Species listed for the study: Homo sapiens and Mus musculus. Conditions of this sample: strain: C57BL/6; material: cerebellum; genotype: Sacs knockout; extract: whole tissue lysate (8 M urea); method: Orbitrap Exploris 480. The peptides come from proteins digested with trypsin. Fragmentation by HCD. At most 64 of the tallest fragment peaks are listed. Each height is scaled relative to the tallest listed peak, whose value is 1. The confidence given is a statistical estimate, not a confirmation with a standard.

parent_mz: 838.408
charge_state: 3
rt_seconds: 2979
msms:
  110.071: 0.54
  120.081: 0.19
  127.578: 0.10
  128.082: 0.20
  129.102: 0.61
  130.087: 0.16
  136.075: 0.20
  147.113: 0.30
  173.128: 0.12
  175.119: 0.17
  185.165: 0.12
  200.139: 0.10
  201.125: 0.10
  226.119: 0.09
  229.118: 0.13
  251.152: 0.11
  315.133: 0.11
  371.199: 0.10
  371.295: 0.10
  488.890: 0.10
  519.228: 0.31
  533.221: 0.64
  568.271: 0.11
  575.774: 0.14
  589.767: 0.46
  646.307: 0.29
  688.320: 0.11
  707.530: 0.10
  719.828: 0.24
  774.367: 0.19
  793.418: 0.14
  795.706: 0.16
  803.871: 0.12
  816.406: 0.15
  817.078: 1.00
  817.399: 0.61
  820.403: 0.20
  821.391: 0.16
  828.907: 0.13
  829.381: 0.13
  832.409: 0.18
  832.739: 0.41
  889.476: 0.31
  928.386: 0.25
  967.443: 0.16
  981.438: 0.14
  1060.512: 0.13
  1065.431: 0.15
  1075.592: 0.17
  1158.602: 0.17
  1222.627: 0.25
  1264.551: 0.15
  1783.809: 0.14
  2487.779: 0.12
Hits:
* YERDSNYHLLM(ox)SVQESLERK | fairly high
Modified residues: oxidation on M11 | Formula: C107H169N31O37S | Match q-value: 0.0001 | Observed mass: 2512.202 Da | Residues the ladder does not order: Y1-Y7, S12-V13, Q14-R19
Identified fragments: 147.11 [y1], 889.48 [y7], 1075.59 [y9], 1222.63 [y10], 793.42 [y13^2], 928.39 [b7], 1065.43 [b8], 533.22 [b8^2], 589.77 [b9^2], 646.31 [b10^2], 719.83 [b11^2], 129.10 [y1-18], 130.09 [y1-17], 803.87 [b13-18^2], 817.08 [prec-64^3], 832.41 [prec-18^3], 832.74 [prec-17^3], 173.13 [internal SL-28], 201.13 [internal SL], 251.15 [internal HL], 110.07 [H immonium], 136.08 [Y immonium]